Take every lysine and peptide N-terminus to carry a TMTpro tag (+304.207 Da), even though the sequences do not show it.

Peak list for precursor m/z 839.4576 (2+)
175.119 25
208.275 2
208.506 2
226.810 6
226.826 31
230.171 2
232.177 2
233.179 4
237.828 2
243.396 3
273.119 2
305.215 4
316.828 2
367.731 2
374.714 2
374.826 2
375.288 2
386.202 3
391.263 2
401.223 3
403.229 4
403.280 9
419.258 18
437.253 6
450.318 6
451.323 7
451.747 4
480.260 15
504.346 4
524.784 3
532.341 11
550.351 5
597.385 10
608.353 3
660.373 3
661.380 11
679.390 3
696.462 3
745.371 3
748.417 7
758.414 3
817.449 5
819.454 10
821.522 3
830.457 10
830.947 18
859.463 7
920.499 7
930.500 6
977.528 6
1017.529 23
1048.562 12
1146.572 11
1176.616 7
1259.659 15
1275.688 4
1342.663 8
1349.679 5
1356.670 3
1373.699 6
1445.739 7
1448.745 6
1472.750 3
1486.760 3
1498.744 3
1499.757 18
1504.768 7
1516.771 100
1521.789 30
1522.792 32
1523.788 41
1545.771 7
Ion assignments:
- 175.119: y1
- 273.119: y2-NH3
- 305.215: tag ion
- 386.202: y3-NH3
- 391.263: a1
- 403.229: y3
- 419.258: b1
- 504.346: a2
- 532.341: b2
- 661.380: b3
- 748.417: b4
- 758.414: y7
- 819.454: b5
- 830.457: prec-H2O²⁺
- 830.947: prec-NH3²⁺
- 859.463: y8
- 920.499: b6
- 930.500: y9
- 977.528: b7
- 1017.529: y10
- 1048.562: b8
- 1146.572: y11
- 1176.616: b9
- 1259.659: y12
- 1275.688: b10
- 1486.760: b12-NH3
Candidate sequences:
  NLESATGAQVLDR (secure, 99%)
Modifications: only the fixed ones
Monoisotopic mass: 1676.9018 Da
Share of listed intensity explained: 35%
Backbone bonds with an ion: 11 of 12
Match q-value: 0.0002
Source protein: GTPase HflX (hflX, Q6MIB6)
Organism: Bdellovibrio bacteriovorus
Observed mass: 1676.901 Da

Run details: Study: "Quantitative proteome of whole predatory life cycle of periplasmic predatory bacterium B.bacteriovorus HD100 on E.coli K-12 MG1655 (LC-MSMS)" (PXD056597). Species of origin: Bdellovibrio bacteriovorus HD100. Peptides were produced with trypsin as the protease. Tandem mass spectra were obtained on Orbitrap Fusion Lumos.